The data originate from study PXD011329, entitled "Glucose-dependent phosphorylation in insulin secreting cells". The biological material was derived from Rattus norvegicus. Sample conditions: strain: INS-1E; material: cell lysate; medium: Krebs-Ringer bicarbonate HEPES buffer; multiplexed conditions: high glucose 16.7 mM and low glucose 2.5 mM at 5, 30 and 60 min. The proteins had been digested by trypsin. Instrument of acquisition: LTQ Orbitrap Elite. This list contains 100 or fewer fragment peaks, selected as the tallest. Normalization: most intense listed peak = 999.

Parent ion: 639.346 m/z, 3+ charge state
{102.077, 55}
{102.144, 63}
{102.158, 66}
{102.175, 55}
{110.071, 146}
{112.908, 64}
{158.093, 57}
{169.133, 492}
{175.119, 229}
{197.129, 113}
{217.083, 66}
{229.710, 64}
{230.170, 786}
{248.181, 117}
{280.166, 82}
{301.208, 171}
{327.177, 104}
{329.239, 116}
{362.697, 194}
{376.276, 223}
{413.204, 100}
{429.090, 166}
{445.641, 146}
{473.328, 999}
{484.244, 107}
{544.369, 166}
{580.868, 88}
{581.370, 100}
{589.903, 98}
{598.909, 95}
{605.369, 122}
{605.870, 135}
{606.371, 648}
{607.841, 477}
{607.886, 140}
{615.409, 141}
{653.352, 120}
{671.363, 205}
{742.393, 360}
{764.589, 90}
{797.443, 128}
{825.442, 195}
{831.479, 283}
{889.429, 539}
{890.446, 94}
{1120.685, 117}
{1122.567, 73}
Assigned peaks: 376.276 -> y1+ +K[+229.1629] | 473.328 -> y2+ +P | 544.369 -> y3+ +A | 615.409 -> y4+ +A | 831.479 -> y6+ +TD | 301.208 -> b1+ +[+229.1629]-A | 671.363 -> b5+ | 742.393 -> b6+ +A | 889.429 -> b7+ +M[+15.9949] | 653.352 -> b5-H2O+ | 413.204 -> internal PVTD | 484.244 -> internal PVTDA | 230.170 -> intact tag
Leading candidate: [+229.1629]-APEGSAM[+15.9949]PVTDAAPK[+229.1629] (confidence 99%)
Mods: a TMT 6/10/11-plex tag on the N-terminus, oxidation on M7 and a TMT 6/10/11-plex tag on K15; Share of listed intensity explained: 46%; Bond coverage: 9 of 14; Order not shown by the fragments: P2-S5, P8-V9, T10-D11